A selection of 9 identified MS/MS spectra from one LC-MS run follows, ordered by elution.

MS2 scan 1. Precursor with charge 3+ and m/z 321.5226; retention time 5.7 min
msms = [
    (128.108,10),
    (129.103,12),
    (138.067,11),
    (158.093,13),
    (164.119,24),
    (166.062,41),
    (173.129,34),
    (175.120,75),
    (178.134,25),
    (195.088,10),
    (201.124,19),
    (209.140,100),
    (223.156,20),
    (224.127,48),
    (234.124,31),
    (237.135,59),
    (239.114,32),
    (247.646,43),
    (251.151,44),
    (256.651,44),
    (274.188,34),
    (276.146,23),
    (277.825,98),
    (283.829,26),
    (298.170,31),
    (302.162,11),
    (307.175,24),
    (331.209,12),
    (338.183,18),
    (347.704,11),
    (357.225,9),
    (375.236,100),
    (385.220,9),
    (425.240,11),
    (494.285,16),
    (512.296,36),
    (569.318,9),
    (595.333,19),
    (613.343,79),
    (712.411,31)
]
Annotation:
- y1 +R, 175.120
- y2 +V, 274.188
- y3 +T, 375.236
- y4 +H, 512.296
- y4(2+), 256.651
- y5 +T, 613.343
- y5(2+), 307.175
- y6 +V, 712.411
- y7(2+) +H, 425.240
- y7(3+), 283.829
- b2 +LH, 251.151
- y1-NH3, 158.093
- y3-H2O, 357.225
- y4-H2O, 494.285
- y4-H2O(2+), 247.646
- y5-H2O, 595.333
- y5-H2O(2+), 298.170
- y6-H2O(2+), 347.704
- a2, 223.156
- internal-VT-CO, 173.129
- internal-VT, 201.124
- internal-HV-CO, 209.140
- internal-HV, 237.135
- internal-TH, 239.114
- internal-HVT, 338.183
Best candidate: LHVTHTVR, high

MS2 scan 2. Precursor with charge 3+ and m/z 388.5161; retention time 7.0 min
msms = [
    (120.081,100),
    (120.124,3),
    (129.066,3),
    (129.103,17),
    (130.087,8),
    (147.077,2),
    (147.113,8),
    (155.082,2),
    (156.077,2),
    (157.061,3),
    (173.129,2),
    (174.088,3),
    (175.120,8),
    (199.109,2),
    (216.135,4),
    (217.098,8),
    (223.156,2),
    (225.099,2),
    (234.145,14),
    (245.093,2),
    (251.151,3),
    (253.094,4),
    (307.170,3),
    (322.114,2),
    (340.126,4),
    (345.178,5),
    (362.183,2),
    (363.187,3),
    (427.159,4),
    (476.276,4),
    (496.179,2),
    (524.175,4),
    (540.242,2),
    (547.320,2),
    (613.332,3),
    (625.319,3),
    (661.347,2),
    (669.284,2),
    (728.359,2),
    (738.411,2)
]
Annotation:
- y1 +K, 147.113
- y2 +S, 234.145
- y3 +E, 363.187
- y4 +I, 476.276
- y5 +H, 613.332
- y5(2+), 307.170
- y6 +D, 728.359
- y1-H2O, 129.103
- y1-NH3, 130.087
- y2-H2O, 216.135
- y3-H2O, 345.178
- b2-NH3, 245.093
- internal-HI-CO, 223.156
- internal-DH-CO, 225.099
- internal-HI, 251.151
- internal-DH, 253.094
- internal-SDH-H2O, 322.114
- internal-SDH, 340.126
- internal-SSDH, 427.159
- imm. F, 120.081
Best candidate: FNSSDHIESK, high

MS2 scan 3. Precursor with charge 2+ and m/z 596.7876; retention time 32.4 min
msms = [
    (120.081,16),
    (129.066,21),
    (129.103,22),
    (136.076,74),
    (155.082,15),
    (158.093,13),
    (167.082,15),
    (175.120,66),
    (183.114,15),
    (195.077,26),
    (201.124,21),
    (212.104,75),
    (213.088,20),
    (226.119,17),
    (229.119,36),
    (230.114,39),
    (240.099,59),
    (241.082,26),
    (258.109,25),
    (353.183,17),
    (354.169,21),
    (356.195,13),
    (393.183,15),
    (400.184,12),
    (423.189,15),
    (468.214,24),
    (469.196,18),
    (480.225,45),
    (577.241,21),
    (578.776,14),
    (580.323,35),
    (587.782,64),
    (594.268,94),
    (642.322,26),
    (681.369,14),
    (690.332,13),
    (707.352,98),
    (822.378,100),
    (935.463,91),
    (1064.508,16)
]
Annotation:
- y1 +R, 175.120
- y4 +SSM, 480.225
- y5 +N, 594.268
- y6 +L, 707.352
- y7 +D, 822.378
- y8 +L, 935.463
- y9 +E, 1064.508
- b2 +QE, 258.109
- y1-NH3, 158.093
- y5-NH3, 577.241
- y6-NH3, 690.332
- b2-H2O, 240.099
- b2-NH3, 241.082
- b3-H2O, 353.183
- b3-NH3, 354.169
- b4-H2O, 468.214
- b4-NH3, 469.196
- a2, 230.114
- prec-H2O(2+), 587.782
- internal-LD-CO, 201.124
- internal-LD, 229.119
Best candidate: QELDLNSSMR, high

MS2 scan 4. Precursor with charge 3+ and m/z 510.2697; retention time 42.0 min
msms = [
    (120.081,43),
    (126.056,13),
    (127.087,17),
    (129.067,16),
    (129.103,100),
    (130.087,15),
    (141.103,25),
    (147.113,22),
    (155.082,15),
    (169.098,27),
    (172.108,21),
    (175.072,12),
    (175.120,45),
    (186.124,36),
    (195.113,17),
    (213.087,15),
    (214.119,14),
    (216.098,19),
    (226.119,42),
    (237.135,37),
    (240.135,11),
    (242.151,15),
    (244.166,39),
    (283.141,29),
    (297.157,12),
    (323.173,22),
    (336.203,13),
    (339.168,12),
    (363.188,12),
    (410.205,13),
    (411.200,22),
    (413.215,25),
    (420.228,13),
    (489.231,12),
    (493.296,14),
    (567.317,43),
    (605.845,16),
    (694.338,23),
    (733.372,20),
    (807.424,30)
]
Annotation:
- y1 +K, 147.113
- y3 +TD, 363.188
- y6 +LQE, 733.372
- b2 +SS, 175.072
- b5 +SQV, 489.231
- y1-H2O, 129.103
- y1-NH3, 130.087
Best candidate: SSSQVPPILQETDK, fairly high

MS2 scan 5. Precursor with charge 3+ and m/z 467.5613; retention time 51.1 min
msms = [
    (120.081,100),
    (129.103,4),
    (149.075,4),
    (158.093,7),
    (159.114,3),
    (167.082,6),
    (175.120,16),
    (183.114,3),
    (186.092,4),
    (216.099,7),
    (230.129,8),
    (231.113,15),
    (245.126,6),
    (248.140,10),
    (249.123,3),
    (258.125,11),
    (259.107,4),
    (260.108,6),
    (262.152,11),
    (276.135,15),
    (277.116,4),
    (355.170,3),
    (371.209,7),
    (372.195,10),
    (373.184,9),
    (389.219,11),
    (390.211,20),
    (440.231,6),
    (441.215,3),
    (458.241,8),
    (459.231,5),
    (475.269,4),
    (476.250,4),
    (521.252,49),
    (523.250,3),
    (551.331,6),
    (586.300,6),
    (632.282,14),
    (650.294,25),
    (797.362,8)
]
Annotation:
- y1 +R, 175.120
- y2 +S, 262.152
- y3 +Q, 390.211
- y4 +M, 521.252
- y5 +E, 650.294
- y6 +F, 797.362
- b2 +QF, 276.135
- b3 +L, 389.219
- b4 +S, 476.250
- y1-NH3, 158.093
- y2-NH3, 245.126
- y3-NH3, 373.184
- y5-H2O, 632.282
- b2-H2O, 258.125
- b2-NH3, 259.107
- b3-H2O, 371.209
- b3-NH3, 372.195
- b4-H2O, 458.241
- b5-H2O, 586.300
- a2, 248.140
- internal-SQ, 216.099
- internal-MQ, 260.108
- imm. F, 120.081
Best candidate: QFLSQFEMQSR, high

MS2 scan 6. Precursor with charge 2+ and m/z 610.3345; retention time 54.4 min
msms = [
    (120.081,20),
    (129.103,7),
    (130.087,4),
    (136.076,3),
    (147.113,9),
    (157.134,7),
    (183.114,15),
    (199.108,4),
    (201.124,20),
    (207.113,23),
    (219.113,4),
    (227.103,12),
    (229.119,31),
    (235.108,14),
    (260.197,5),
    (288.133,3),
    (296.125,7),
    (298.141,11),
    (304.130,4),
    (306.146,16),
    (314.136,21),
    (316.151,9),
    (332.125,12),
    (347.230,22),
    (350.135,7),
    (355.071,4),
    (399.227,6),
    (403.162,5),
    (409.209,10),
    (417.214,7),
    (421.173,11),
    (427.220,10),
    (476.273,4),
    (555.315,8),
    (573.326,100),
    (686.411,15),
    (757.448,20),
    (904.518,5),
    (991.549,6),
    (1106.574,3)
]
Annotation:
- y1 +K, 147.113
- y2 +L, 260.197
- y3 +S, 347.230
- y4 +E, 476.273
- y5 +P, 573.326
- y6 +I, 686.411
- y7 +A, 757.448
- y8 +F, 904.518
- y9 +S, 991.549
- y10 +D, 1106.574
- b2 +LD, 229.119
- b3 +S, 316.151
- y1-H2O, 129.103
- y1-NH3, 130.087
- y5-H2O, 555.315
- b3-H2O, 298.141
- a2, 201.124
- internal-PE-CO, 199.108
- internal-SF-CO, 207.113
- internal-FA, 219.113
- internal-PE, 227.103
- internal-SF, 235.108
- internal-SFA-H2O, 288.133
- internal-PES-H2O, 296.125
- internal-SFA, 306.146
- internal-PES, 314.136
- internal-DSF-H2O, 332.125
- internal-DSF, 350.135
- internal-DSFA, 421.173
- internal-IPES, 427.220
- imm. F, 120.081
Best candidate: LDSFAIPESLK, high

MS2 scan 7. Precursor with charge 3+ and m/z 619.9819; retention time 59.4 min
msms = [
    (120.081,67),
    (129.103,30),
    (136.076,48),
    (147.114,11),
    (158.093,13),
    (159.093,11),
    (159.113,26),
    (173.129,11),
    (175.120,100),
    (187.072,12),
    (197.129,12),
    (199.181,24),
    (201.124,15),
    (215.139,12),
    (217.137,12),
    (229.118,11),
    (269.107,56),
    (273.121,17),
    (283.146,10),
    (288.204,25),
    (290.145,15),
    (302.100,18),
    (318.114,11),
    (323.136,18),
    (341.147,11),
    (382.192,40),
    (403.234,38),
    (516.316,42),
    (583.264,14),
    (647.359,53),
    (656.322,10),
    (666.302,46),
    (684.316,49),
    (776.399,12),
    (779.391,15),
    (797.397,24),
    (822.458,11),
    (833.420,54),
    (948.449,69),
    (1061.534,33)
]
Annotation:
- y1 +R, 175.120
- y2 +D, 290.145
- y3 +I, 403.234
- y4 +I, 516.316
- y5 +M, 647.359
- y6 +E, 776.399
- y7 +G, 833.420
- y8 +D, 948.449
- y9 +L, 1061.534
- b2 +MH, 269.107
- b3 +L, 382.192
- b5 +SN, 583.264
- b6 +T, 684.316
- b7 +L, 797.397
- y1-NH3, 158.093
- y2-NH3, 273.121
- b6-H2O, 666.302
- b7-H2O, 779.391
- a6, 656.322
- internal-LS-CO, 173.129
- internal-GE, 187.072
- internal-TL-H2O, 197.129
- internal-LS, 201.124
- internal-TL, 215.139
- internal-LD, 229.118
- internal-DGE, 302.100
- internal-GEM, 318.114
Best candidate: MHLSNTLLDGEMIIDR, high

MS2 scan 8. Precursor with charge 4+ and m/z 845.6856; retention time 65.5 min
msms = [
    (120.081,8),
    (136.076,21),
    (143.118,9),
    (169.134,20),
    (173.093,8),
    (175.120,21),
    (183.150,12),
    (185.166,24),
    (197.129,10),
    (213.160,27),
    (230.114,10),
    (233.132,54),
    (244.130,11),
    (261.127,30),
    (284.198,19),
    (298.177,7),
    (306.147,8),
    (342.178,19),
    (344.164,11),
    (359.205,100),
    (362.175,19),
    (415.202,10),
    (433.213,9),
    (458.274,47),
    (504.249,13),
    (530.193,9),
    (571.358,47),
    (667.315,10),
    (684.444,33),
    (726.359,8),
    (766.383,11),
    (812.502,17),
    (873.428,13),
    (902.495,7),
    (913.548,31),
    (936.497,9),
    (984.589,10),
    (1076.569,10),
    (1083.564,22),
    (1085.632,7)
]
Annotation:
- y1 +R, 175.120
- y3 +PS, 359.205
- y4 +V, 458.274
- y5 +L, 571.358
- y6 +L, 684.444
- y7 +Q, 812.502
- y8 +T, 913.548
- y9 +A, 984.589
- y10 +T, 1085.632
- b2 +M(+15.99)I, 261.127
- b3 +T, 362.175
- b4 +A, 433.213
- b5 +A, 504.249
- b6 +Y, 667.315
- b7 +V, 766.383
- y3-NH3, 342.178
- b2-CH4SO, 197.129
- b3-CH4SO, 298.177
- b3-H2O, 344.164
- b4-H2O, 415.202
- a2, 233.132
- internal-TA, 173.093
- internal-LV-CO, 185.166
- internal-LV, 213.160
- internal-TQ, 230.114
- internal-TAA, 244.130
- internal-AAY, 306.147
- internal-PTYHNL, 726.359
- imm. F, 120.081
- imm. Y, 136.076
Best candidate: M(+15.99)ITAAYVPLPTYHNLFPDSM(+15.99)TATQLLVPSR, high

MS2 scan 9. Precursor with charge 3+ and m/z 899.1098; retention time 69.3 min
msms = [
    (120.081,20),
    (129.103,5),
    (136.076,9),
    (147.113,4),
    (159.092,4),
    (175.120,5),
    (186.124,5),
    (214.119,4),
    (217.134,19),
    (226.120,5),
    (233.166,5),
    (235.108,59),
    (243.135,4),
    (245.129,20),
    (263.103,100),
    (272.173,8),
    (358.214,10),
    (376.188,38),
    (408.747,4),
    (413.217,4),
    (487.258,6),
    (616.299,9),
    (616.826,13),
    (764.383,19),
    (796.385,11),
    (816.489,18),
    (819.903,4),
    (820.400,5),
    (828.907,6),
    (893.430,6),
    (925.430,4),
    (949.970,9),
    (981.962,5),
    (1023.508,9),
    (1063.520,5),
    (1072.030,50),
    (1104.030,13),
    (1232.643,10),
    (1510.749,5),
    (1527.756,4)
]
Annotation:
- y1 +R, 175.120
- y2 +P, 272.173
- y6, 816.489
- y6(2+), 408.747
- y10, 1232.643
- y10(2+), 616.826
- y13(2+) +PM(+15.99)D, 796.385
- y15(2+) +EE, 925.430
- y16(2+) +L, 981.962
- y18(2+) +PF, 1104.030
- b2 +DF, 263.103
- b3 +L, 376.188
- y13-CH4SO, 1527.756
- y13-CH4SO(2+), 764.383
- y16-CH4SO(2+), 949.970
- y18-CH4SO(2+), 1072.030
- a2, 235.108
- prec-NH3(3+), 893.430
- internal-PF-CO, 217.134
- internal-LE, 243.135
- internal-PF, 245.129
- internal-LPF, 358.214
- internal-PFLE, 487.258
- internal-PFLEE, 616.299
- imm. F, 120.081
Best candidate: DFLLPFLEEPM(+15.99)DTEADLQFRPR, fairly high

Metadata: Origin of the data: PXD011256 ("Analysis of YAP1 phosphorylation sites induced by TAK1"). The sample was sourced from Homo sapiens. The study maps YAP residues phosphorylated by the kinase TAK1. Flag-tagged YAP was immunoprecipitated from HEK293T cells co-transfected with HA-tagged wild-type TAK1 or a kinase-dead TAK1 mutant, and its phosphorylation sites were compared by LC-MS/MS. The peptides come from proteins digested with trypsin. The instrument was LTQ Orbitrap Elite, and the fragmentation method was HCD.